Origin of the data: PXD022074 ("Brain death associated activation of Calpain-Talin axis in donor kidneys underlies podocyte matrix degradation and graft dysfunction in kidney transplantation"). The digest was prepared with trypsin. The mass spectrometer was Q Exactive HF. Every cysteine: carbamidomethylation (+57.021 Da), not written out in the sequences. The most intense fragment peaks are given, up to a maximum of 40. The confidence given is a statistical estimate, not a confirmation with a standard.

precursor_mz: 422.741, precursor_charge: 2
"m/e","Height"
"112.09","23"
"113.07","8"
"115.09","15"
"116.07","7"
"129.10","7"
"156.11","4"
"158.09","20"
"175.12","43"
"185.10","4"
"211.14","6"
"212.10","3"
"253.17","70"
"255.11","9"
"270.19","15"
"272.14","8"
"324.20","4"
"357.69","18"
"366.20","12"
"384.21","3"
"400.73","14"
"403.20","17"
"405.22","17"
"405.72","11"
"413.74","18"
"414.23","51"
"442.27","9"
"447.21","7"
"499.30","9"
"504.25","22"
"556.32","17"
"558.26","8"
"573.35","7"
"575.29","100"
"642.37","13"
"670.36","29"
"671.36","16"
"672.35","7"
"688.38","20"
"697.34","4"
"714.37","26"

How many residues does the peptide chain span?
Length: 8 residues.

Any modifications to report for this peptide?
No.

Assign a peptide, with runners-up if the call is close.
LRATGGNR
Confidence in the match: near certain, 99%

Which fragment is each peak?
* 175.12 = y1
* 504.25 = y5
* 575.29 = y6
* 366.20 = y7^2
* 270.19 = b2
* 442.27 = b4
* 499.30 = b5
* 556.32 = b6
* 670.36 = b7
* 158.09 = y1-NH3
* 272.14 = y2-NH3
* 558.26 = y6-NH3
* 714.37 = y7-NH3
* 357.69 = y7-NH3^2
* 253.17 = b2-NH3
* 324.20 = b3-NH3
* 642.37 = a7
* 413.74 = precursor-H2O^2
* 414.23 = precursor-NH3^2
* 112.09 = immonium R-NH3

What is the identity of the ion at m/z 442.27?
Ion: b4. m/z: 442.27. Corresponds to the first 4 residues (LRAT), charge 1+.

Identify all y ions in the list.
y1, y5, y6 and y7.

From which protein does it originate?
Small ribosomal subunit protein uS11 (RPS14, P62263), residues 97 to 104.